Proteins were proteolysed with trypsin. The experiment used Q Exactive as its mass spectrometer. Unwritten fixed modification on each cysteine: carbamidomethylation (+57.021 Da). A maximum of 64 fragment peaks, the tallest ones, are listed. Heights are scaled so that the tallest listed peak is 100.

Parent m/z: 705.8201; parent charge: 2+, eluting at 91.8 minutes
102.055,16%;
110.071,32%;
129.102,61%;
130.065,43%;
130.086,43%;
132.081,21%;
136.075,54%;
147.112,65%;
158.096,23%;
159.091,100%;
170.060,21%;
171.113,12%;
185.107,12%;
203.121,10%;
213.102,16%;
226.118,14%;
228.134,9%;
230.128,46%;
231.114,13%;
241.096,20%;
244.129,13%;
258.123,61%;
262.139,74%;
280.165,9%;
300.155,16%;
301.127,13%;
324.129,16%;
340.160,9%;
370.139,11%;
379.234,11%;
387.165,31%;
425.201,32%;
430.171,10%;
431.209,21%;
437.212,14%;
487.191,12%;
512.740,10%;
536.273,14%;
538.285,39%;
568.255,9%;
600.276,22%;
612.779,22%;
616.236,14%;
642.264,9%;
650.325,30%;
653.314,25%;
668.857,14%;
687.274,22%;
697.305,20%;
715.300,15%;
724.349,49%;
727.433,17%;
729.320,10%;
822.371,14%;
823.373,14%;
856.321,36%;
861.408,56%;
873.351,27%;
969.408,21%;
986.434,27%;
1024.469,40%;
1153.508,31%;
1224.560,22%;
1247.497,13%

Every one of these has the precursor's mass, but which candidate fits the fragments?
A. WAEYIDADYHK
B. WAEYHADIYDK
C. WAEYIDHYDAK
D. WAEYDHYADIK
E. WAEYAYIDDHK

B, i.e. WAEYHADIYDK. Matches among the b and y ions: 10 for A, 17 for B, 10 for C, 10 for D and 10 for E.

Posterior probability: 99%
What each peak is: y1 (147.112), y2 (262.139), y3 (425.201), y4 (538.285), y5 (653.314), y6 (724.349), y7 (861.408), y7^2 (431.209), y8 (1024.469), y8^2 (512.740), y9 (1153.508), y10 (1224.560), y10^2 (612.779), b2 (258.123), b3 (387.165), b7 (873.351), b8 (986.434), y1-18 (129.102), y1-17 (130.086), y2-18 (244.129), y9-18^2 (568.255), a2 (230.128), precursor-17^2 (697.305), internal-ADI (300.155), internal-YH (301.127), internal-HAD (324.129), internal-EYH (430.171), internal-HADI (437.212), internal-YHAD (487.191), Imm-E (102.055), Imm-H (110.071), Imm-Y (136.075), Imm-W (159.091)